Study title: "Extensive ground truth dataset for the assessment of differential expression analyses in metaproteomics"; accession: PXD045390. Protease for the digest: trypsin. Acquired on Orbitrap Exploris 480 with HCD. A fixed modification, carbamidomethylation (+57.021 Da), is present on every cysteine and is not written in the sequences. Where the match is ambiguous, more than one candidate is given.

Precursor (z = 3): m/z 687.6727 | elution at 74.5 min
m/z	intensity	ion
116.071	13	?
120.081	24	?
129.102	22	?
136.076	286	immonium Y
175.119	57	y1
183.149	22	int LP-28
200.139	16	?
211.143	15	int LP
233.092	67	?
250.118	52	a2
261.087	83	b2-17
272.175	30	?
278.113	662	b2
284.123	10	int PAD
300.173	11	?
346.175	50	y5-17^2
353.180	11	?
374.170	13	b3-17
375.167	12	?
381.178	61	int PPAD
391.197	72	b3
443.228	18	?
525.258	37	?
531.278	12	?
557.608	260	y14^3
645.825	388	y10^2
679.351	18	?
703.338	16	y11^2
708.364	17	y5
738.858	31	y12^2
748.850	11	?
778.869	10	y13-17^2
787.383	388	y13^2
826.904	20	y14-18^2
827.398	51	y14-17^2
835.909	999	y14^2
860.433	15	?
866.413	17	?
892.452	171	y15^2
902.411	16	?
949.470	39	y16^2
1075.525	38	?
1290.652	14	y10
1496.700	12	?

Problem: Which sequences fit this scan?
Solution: YNLPPADPAREEYQIER
Confidence: confident